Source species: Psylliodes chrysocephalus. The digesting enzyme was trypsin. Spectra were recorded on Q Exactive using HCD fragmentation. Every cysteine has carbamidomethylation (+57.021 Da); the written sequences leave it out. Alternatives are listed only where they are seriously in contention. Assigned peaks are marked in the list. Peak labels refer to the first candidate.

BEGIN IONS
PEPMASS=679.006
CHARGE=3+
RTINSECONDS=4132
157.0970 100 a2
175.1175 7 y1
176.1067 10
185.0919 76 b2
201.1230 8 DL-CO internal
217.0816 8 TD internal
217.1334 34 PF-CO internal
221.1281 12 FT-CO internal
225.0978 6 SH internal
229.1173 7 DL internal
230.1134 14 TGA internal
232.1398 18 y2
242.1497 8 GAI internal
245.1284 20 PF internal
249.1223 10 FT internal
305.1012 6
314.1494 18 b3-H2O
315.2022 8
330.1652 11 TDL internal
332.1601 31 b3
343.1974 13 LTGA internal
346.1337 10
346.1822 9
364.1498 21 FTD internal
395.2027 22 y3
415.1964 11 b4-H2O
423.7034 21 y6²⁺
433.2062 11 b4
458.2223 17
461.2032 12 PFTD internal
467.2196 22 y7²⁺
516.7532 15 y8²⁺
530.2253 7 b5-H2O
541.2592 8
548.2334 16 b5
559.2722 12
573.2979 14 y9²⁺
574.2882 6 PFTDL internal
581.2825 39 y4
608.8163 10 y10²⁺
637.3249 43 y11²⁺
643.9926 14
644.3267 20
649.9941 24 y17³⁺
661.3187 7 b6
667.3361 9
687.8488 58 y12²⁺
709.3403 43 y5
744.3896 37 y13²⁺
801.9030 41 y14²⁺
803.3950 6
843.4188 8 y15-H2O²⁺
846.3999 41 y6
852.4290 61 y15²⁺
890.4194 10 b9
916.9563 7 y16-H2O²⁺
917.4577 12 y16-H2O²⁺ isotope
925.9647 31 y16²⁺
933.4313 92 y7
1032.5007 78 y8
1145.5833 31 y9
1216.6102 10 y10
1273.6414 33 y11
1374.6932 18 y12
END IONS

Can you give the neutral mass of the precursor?
2033.996 Da, calculated as (m/z − 1.00728) × 3.

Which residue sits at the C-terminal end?
Arginine, i.e. R.

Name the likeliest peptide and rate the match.
SPFTDLTGAIVSHQWYGR
Match probability: 0.99